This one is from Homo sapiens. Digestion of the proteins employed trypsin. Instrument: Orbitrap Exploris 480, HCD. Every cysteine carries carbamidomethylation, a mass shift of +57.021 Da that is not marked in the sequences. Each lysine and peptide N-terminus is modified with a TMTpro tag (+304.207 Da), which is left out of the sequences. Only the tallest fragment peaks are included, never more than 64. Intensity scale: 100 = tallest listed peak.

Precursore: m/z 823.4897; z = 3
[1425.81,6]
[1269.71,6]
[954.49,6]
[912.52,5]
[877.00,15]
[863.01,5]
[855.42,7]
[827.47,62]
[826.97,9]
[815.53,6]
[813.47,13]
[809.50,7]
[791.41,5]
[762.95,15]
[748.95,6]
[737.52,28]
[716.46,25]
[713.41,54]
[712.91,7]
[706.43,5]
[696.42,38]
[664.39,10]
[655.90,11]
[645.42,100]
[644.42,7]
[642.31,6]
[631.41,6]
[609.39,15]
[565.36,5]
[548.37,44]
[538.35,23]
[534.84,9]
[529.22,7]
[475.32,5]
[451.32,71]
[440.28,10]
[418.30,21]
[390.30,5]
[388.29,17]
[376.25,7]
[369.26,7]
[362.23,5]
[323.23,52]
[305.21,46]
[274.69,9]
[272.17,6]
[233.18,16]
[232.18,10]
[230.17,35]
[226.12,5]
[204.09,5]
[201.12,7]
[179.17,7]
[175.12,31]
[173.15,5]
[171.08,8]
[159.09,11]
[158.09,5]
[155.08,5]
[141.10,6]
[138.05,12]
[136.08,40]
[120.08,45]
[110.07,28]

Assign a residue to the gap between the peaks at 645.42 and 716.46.
The observed gap, 71.04, agrees with the residue mass of alanine (A), 71.04.

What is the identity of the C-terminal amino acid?
Lysine (K)

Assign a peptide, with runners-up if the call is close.
- KPFSIEDVEVAPPK (0.99)

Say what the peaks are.
120.08 immonium F | 201.12 internal SI | 274.69 y_2++ | 305.21 cleaved tag | 369.26 b_1++ | 451.32 y_1 | 534.84 b_4++ | 548.37 y_2 | 645.42 y_3 | 655.90 b_6++ | 713.41 b_7++ | 716.46 y_4 | 737.52 b_1 | 762.95 b_8++ | 815.53 y_5 | 827.47 b_9++ | 877.00 b_10++ | 912.52 b_11++ | 1269.71 y_9-H2O | 1425.81 b_7

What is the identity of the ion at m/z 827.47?
Peak at m/z 827.47, assigned b_9++: the first 9 residues (KPFSIEDVE), charge 2+.

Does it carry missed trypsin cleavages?
Zero.